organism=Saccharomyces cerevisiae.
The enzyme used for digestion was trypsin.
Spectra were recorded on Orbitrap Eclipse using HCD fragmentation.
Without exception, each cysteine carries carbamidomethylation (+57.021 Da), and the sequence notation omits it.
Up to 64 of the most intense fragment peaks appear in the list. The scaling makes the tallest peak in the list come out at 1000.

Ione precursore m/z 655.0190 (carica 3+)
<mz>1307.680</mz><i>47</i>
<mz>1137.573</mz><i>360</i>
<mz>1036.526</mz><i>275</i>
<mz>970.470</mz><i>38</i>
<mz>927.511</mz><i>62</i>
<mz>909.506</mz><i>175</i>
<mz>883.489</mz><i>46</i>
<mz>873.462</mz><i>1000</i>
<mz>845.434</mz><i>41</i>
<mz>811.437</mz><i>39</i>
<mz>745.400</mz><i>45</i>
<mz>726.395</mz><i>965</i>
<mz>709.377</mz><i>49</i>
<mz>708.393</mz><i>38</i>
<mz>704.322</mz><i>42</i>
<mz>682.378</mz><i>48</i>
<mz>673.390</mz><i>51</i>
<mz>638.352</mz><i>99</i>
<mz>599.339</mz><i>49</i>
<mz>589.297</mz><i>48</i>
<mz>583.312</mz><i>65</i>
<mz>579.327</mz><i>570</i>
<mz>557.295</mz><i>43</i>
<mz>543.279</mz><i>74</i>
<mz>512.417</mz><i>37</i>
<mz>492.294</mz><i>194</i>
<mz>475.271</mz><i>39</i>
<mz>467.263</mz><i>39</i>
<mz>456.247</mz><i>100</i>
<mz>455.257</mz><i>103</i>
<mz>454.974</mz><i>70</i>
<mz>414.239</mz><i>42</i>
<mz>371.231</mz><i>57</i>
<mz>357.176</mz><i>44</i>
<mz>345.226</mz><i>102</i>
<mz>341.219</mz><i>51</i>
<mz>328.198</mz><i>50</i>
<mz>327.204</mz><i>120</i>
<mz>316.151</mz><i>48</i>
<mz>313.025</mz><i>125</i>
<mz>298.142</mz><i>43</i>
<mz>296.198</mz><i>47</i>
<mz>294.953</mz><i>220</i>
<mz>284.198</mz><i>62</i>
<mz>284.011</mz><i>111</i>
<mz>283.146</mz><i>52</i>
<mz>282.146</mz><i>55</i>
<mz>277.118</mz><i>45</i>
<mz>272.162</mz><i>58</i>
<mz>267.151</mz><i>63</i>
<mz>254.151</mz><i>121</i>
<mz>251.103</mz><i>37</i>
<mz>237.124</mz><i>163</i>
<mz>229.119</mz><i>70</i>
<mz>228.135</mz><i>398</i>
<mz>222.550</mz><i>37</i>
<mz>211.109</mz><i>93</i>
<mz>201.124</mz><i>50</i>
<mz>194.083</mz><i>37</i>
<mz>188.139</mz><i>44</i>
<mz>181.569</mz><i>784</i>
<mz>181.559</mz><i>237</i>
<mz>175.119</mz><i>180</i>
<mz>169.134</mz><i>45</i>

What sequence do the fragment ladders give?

Precursor neutral mass is 1962.035 Da (m/z 655.0190, charge state 3+).

y series (read from the C-terminus; start 19.018, water plus a proton):
y1 175.119: +156.101 = R
y ion 345.226: +170.107 = tentatively A + V, or G + L/I, order unknown
y ion 492.294: +147.068 = F
y ion 579.327: +87.033 = S
y ion 726.395: +147.068 = F
y ion 873.462: +147.067 = F
y ion 1036.526: +163.064 = Y
y ion 1137.573: +101.047 = T
y ion 1307.680: +170.107 = tentatively A + V, or G + L/I, order unknown
Mass difference, last y ion to MH+: 655.36 = a gap of unknown composition

b series, N-terminal end first, starting from the mass of a proton (1.007):
b2 228.135: +227.128 = tentatively A + R, or L/I + N, or Q + V, order unknown
b3 327.204: +99.069 = V
b4 456.247: +129.043 = E
b5 543.279: +87.032 = S
b ion 927.511: +384.232 = a gap of unknown composition

Joining the ladders at b 543.279 and y 1307.680: 113.09 = L/I

Combined: [227.128 Da]VESL[170.107 Da]TYFFSF[170.107 Da]R. These steps give only the mass of each gap. Each L may be isoleucine.

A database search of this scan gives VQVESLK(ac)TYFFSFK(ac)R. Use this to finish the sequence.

Gap 227.128 -> VQ (227.127)
Gap 170.107 -> K(ac) (170.106)
Gap 170.107 -> K(ac) (170.106)
The whole peptide comes to 1962.025 Da, against 1962.035 measured.

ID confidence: 90%
Identified fragments: {"175.12": "y1", "201.12": "int SL", "211.11": "b2-NH3", "228.14": "b2", "229.12": "int VE", "254.15": "int K(ac)T-H2O", "272.16": "int K(ac)T", "284.20": "int LK(ac)", "298.14": "int VES-H2O", "316.15": "int VES", "327.20": "b3", "328.20": "y2-NH3", "345.23": "y2", "357.18": "int QVE", "371.23": "int SLK(ac)", "455.26": "b8-H2O++", "456.25": "b4", "475.27": "y3-NH3", "492.29": "y3", "543.28": "b5", "579.33": "y4", "638.35": "b6-H2O", "726.40": "y5", "745.40": "y11-H2O++", "873.46": "y6", "909.51": "b8-H2O", "927.51": "b8", "1036.53": "y7", "1137.57": "y8", "1307.68": "y9"}